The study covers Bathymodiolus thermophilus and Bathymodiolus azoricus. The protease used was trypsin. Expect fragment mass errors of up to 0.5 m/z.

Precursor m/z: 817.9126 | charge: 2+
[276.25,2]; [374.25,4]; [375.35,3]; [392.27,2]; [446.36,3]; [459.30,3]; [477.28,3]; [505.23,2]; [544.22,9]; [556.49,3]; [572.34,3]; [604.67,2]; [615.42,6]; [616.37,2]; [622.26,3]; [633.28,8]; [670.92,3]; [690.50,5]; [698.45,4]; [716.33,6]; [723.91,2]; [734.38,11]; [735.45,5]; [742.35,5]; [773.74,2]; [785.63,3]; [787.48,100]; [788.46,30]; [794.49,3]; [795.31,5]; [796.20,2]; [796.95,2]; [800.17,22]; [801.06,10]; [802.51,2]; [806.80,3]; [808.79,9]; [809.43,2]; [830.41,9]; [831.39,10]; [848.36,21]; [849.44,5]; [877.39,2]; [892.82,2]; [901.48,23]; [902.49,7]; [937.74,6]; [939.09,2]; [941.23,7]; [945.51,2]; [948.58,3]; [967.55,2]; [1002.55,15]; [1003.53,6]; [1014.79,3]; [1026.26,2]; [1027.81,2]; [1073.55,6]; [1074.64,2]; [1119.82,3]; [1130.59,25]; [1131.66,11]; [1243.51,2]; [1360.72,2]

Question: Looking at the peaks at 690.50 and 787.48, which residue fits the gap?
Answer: The difference is 96.98, which corresponds to proline (P), residue mass 97.05.

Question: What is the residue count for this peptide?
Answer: The peptide has 15 residues.

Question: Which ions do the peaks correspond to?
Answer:
y2+: 276.25
y4+: 446.36
y6+: 690.50
y7+: 787.48
y8+: 901.48
y9+: 1002.55
y10+: 1073.55
y11+: 1130.59
b3+: 392.27
b4+: 505.23
b6+: 633.28
b7+: 734.38
b8+: 848.36
b9+: 945.51
b3-H2O+: 374.25
b5-H2O+: 544.22
b6-H2O+: 615.42
b7-H2O+: 716.33
b8-H2O+: 830.41
b8-NH3+: 831.39
b12-NH3+: 1243.51
a4+: 477.28
precursor-H2O++: 808.79
b6-H2O+ 13C: 616.37
b7+ 13C: 735.45
y7+ 13C: 788.46
b8+ 13C: 849.44
y8+ 13C: 902.49
y9+ 13C: 1003.53
y10+ 13C: 1074.64
y11+ 13C: 1131.66

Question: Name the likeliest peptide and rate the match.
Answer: EFDIGATNPPFAVTR
Confidence in the match: firm

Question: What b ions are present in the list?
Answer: b3, b4, b6, b7, b8 and b9.